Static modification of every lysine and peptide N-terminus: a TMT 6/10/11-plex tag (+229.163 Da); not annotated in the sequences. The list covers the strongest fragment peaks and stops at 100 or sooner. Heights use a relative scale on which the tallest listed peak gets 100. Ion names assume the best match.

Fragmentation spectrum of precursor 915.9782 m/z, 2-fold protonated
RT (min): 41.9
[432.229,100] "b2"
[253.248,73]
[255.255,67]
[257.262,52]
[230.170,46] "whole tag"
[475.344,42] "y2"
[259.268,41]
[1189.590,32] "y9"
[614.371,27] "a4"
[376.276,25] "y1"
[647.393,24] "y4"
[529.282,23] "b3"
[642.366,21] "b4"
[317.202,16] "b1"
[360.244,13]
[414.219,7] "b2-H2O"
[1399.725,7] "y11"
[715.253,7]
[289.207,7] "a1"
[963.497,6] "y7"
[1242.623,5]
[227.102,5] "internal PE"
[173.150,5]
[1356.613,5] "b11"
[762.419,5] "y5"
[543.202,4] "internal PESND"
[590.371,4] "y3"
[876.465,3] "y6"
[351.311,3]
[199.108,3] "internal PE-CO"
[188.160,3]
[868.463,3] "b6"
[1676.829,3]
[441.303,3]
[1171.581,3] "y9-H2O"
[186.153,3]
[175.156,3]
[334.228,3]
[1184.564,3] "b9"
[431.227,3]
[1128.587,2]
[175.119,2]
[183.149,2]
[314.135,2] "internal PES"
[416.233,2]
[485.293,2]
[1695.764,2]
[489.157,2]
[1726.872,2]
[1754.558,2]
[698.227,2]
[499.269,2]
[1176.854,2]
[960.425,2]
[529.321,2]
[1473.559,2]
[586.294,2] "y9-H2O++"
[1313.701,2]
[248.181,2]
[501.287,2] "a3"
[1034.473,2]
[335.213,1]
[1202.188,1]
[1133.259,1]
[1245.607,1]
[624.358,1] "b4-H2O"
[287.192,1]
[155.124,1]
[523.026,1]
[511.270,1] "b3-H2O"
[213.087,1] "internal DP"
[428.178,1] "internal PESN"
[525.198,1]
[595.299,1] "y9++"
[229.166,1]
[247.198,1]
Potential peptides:
1. SDPIPESNDGDVK	99%
Elemental formula: C72[13C]8H129N17[15N]2O29; Monoisotopic mass: 1829.9413 Da; Precursor error: +0.3 ppm; Explained intensity: 56%; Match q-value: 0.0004; From protein: Protein disulfide-isomerase (KIW84_057702, A0A9D4X3V5); Measured neutral mass: 1829.942 Da

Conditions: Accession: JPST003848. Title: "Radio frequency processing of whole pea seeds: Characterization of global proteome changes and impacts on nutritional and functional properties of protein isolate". Biological source: Lathyrus oleraceus subsp. oleraceus. Recorded for this sample: material: seed protein isolate. The proteins underwent trypsin digestion. The mass spectrometer used for acquisition was Q Exactive.